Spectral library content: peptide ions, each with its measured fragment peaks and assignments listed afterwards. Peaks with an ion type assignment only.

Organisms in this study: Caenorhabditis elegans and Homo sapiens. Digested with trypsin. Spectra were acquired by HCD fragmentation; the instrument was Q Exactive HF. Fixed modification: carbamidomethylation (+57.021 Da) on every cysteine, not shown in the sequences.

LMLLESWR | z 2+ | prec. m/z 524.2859
Masse 84.044 Int. 5.5 [imm(E-H2O)]; Masse 86.096 Int. 100.0 [imm(L/I)]; Masse 159.091 Int. 8.1 [imm(W)]; Masse 175.119 Int. 13.0 [y1]; Masse 217.137 Int. 48.5 [a2]
Masse 245.132 Int. 25.1 [b2]; Masse 448.227 Int. 10.1 [y3]; Masse 577.271 Int. 16.2 [y4]; Masse 690.355 Int. 16.3 [y5]; Masse 803.437 Int. 21.7 [y6]
Estimated confidence: high

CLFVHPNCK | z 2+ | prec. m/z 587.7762
Masse 84.081 Int. 32.5 [imm(K-NH3)]; Masse 86.096 Int. 71.6 [imm(L/I)]; Masse 110.071 Int. 38.2 [imm(H)]; Masse 120.080 Int. 14.9 [imm(F)]; Masse 129.102 Int. 45.6 [y1-H2O]
Masse 130.086 Int. 19.8 [y1-NH3]; Masse 133.043 Int. 17.8 [a1]; Masse 147.112 Int. 41.1 [y1]; Masse 246.127 Int. 100.0 [a2]; Masse 274.122 Int. 43.8 [b2]
Masse 307.144 Int. 16.7 [y2]; Masse 421.189 Int. 30.7 [b3]; Masse 518.237 Int. 45.0 [y4]; Masse 901.429 Int. 18.0 [y7]
Estimated confidence: high

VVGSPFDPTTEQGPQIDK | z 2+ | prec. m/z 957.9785
Masse 147.113 Int. 17.3 [y1]; Masse 171.149 Int. 33.4 [a2]; Masse 199.144 Int. 32.6 [b2]; Masse 244.127 Int. 10.8 [y2-H2O]; Masse 256.164 Int. 16.7 [b3]
Masse 262.140 Int. 21.3 [y2]; Masse 357.175 Int. 14.2 [QID internal]; Masse 360.154 Int. 70.3 [PFD internal]; Masse 375.223 Int. 11.3 [y3]; Masse 600.327 Int. 23.9 [y5]
Masse 657.364 Int. 16.7 [y6]; Masse 786.879 Int. 17.0 [y14 2+]; Masse 1116.536 Int. 8.6 [y10]; Masse 1117.534 Int. 9.0 [y10 iso1]; Masse 1213.601 Int. 100.0 [y11]
Masse 1328.643 Int. 20.2 [y12]; Masse 1572.734 Int. 19.3 [y14]
Estimated confidence: high

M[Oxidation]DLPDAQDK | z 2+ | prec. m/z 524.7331
Masse 84.044 Int. 24.3 [imm(Q-NH3)]; Masse 84.081 Int. 96.6 [imm(K-NH3)]; Masse 86.096 Int. 89.9 [imm(L/I)]; Masse 129.102 Int. 73.4 [y1-H2O]; Masse 130.086 Int. 35.9 [y1-NH3]
Masse 147.113 Int. 64.0 [y1]; Masse 199.071 Int. 29.6 [b2-CH4SO]; Masse 262.139 Int. 13.7 [y2]; Masse 263.070 Int. 92.7 [b2]; Masse 312.154 Int. 50.2 [b3-CH4SO]
Masse 373.171 Int. 9.6 [y3-NH3]; Masse 376.152 Int. 51.1 [b3]; Masse 461.230 Int. 43.3 [y4]; Masse 576.266 Int. 12.2 [y5]; Masse 673.314 Int. 100.0 [y6]
Estimated confidence: high

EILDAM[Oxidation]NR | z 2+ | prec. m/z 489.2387
Masse 84.044 Int. 12.9 [imm(E-H2O)]; Masse 86.096 Int. 100.0 [imm(L/I)]; Masse 102.055 Int. 10.5 [a1]; Masse 104.053 Int. 4.3 [imm(M)]; Masse 112.087 Int. 2.5 [imm(R-NH3)]
Masse 158.092 Int. 4.2 [y1-NH3]; Masse 175.119 Int. 22.7 [y1]; Masse 215.138 Int. 33.2 [a2]; Masse 225.123 Int. 3.0 [b2-H2O]; Masse 243.133 Int. 5.5 [b2]
Masse 289.162 Int. 3.5 [y2]; Masse 436.199 Int. 3.0 [y3]; Masse 443.236 Int. 8.1 [y4-CH4SO]; Masse 507.233 Int. 9.8 [y4]; Masse 558.261 Int. 9.7 [y5-CH4SO]
Masse 622.262 Int. 12.0 [y5]; Masse 671.348 Int. 9.1 [y6-CH4SO]; Masse 735.344 Int. 4.8 [y6]
Estimated confidence: high